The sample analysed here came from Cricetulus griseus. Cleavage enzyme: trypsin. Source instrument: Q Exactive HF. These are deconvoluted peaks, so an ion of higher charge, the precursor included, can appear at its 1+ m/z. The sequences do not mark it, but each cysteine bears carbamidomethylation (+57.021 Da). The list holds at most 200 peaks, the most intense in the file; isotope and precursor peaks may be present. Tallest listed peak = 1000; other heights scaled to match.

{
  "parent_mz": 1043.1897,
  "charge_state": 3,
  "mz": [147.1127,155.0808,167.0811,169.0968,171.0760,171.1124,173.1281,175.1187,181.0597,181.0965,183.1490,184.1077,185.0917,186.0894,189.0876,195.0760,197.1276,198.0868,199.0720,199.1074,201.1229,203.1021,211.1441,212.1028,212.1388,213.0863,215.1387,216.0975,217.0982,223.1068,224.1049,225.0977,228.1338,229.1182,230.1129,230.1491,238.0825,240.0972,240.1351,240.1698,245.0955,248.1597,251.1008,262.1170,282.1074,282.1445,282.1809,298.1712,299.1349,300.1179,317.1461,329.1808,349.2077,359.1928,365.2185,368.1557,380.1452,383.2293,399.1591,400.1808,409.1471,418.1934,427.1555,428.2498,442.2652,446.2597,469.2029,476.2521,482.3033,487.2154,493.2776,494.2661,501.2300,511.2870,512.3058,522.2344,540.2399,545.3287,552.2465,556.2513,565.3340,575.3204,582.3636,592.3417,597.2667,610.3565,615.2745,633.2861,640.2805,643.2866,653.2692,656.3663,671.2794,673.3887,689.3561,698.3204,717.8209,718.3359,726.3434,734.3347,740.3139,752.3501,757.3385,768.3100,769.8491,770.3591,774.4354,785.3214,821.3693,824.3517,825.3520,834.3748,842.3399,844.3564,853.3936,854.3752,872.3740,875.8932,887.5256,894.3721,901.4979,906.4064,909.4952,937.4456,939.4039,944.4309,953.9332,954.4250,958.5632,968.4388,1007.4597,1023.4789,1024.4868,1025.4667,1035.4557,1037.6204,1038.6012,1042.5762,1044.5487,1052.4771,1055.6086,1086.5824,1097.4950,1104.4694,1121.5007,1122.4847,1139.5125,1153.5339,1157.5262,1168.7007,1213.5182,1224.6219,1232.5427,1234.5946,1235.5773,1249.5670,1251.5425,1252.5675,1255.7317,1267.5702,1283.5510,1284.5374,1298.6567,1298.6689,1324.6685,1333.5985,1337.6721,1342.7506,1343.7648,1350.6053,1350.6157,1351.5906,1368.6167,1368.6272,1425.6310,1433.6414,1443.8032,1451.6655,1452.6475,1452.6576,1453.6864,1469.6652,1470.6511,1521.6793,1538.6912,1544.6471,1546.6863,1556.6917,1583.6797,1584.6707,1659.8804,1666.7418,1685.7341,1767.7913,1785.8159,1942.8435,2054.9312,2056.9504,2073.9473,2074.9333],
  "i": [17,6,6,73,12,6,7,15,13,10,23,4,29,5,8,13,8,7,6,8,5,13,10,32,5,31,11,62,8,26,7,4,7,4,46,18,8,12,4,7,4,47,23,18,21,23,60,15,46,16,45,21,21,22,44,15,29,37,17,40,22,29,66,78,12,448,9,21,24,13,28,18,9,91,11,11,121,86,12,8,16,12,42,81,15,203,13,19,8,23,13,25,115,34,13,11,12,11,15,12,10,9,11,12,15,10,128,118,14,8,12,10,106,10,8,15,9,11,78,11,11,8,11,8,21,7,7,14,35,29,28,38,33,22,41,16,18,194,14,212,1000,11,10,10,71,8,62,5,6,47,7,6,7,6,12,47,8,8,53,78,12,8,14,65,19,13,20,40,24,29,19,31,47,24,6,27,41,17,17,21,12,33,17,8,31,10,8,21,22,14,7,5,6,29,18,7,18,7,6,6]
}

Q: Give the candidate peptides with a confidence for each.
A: DSSHLMNGPISQTTSQTSSIPALTQVPTTK
Confidence: high

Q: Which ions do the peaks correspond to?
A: 147.1127: y(1); 155.0808: int. GP; 169.0968: int. PA; 171.0760: int. TS-H2O; 171.1124: int. PT-CO; 173.1281: int. IS-CO; 181.0965: int. PT-H2O; 183.1490: int. PI-CO; 185.0917: int. TT-H2O; 189.0876: int. TS; 197.1276: int. VP; 198.0868: int. SQ-H2O; 199.1074: int. PT; 201.1229: int. IS; 203.1021: int. TT; 211.1441: int. PI; 212.1028: int. QT-H2O; 215.1387: int. LT; 216.0975: int. SQ; 217.0982: int. SQ isotope; 225.0977: int. SH; 228.1338: int. QV; 230.1129: int. QT; 230.1491: y(2)-H2O; 248.1597: y(2); 282.1809: int. IPA; 299.1349: int. SQT-H2O; 317.1461: int. SQT; 329.1808: int. ISQ; 349.2077: y(3); 383.2293: int. PALT; 399.1591: a(4); 409.1471: b(4)-H2O; 418.1934: int. SQTT; 427.1555: b(4); 428.2498: y(4)-H2O; 442.2652: int. LTQV; 446.2597: y(4); 511.2870: int. PALTQ; 522.2344: b(5)-H2O; 540.2399: b(5); 545.3287: y(5); 610.3565: int. PALTQV; 643.2866: a(6); 653.2692: b(6)-H2O; 656.3663: y(6)-NH3; 671.2794: b(6); 673.3887: y(6); 769.8491: b(15)-H2O++; 774.4354: y(7); 785.3214: b(7); 834.3748: b(16)-NH3++; 842.3399: b(8); 887.5256: y(8); 939.4039: b(9); 958.5632: y(9); 1024.4868: a(10); 1035.4557: b(10)-NH3; 1052.4771: b(10); 1055.6086: y(10); 1086.5824: y(21)-NH3++; 1121.5007: b(11)-H2O; 1122.4847: b(11)-NH3; 1139.5125: b(11); 1168.7007: y(11); 1249.5670: b(12)-H2O; 1255.7317: y(12); 1267.5702: b(12); 1342.7506: y(13); 1343.7648: y(13) isotope; 1350.6157: b(13)-H2O; 1351.5906: b(13)-NH3; 1368.6167: b(13); 1443.8032: y(14); 1451.6655: b(14)-H2O; 1452.6475: b(14)-NH3; 1452.6576: b(14)-H2O isotope; 1469.6652: b(14); 1538.6912: b(15)-H2O; 1556.6917: b(15); 1666.7418: b(16)-H2O; 1767.7913: b(17)-H2O; 1785.8159: b(17); 1942.8435: b(19)-NH3; 2054.9312: b(20)-H2O